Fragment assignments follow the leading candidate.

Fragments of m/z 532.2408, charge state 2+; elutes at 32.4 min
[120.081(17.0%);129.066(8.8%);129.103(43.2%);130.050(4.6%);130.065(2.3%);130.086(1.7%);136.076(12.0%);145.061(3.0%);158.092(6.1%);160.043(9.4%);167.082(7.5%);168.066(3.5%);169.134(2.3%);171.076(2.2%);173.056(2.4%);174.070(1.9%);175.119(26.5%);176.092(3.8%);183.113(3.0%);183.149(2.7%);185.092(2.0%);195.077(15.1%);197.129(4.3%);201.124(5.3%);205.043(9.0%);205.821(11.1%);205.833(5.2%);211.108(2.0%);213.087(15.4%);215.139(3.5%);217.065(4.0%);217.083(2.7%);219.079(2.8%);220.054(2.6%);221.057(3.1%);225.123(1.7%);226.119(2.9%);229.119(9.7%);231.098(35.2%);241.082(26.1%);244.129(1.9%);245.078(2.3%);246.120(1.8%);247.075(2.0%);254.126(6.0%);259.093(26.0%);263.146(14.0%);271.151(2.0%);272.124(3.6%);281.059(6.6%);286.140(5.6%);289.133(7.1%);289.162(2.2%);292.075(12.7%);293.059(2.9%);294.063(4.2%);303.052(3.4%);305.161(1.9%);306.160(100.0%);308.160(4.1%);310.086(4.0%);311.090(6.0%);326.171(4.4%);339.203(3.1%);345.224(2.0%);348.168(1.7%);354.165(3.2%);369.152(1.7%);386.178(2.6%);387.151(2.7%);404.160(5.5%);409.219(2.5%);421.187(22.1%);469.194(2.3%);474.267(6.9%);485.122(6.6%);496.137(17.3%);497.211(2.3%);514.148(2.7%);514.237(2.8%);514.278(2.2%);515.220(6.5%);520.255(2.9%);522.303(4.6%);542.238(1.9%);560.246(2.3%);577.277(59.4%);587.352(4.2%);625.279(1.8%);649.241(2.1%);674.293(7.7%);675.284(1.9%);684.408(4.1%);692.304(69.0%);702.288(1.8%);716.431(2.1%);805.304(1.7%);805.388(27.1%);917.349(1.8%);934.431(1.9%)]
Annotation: 175.119 -> y1 +R, 306.160 -> y2 +M, 421.187 -> y3 +D, 520.255 -> y4 +V, 577.277 -> y5 +G, 692.304 -> y6 +D, 805.388 -> y7 +I, 934.431 -> y8 +E, 259.093 -> b2 +EE, 158.092 -> y1-NH3, 289.133 -> y2-NH3, 404.160 -> y3-NH3, 560.246 -> y5-NH3, 674.293 -> y6-H2O, 675.284 -> y6-NH3, 241.082 -> b2-H2O, 354.165 -> b3-H2O, 469.194 -> b4-H2O, 625.279 -> b6-H2O, 231.098 -> a2, 145.061 -> internal-DG-CO, 173.056 -> internal-DG, 201.124 -> internal-ID-CO, 219.079 -> internal-DM-CO, 229.119 -> internal-ID, 247.075 -> internal-DM, 272.124 -> internal-DGV, 286.140 -> internal-IDG, 387.151 -> internal-DGVD
ID: EEIDGVDMR
Confidence in the match: 99%
Also possible: n/a
Theoretical neutral mass: 1062.4652 Da; Mass error: +1.8 ppm; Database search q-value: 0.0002; Cleavage: one end was not made by the enzyme; Order taken from the database: none

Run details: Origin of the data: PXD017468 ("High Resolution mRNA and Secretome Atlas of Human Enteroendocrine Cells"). Species: Homo sapiens. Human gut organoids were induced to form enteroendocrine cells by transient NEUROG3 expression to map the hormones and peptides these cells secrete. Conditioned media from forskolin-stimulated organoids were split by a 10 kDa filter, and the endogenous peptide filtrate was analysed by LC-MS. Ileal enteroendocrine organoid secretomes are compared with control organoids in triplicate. Recorded for this sample: material: organoid conditioned medium; treatment: forskolin; dose: 10 µM; time: 24 h secretion after 5 days differentiation; extract: 10 kDa filtrate, endogenous peptides. Digestion was done with trypsin. Fragment spectra were generated by HCD and measured on Q Exactive HF.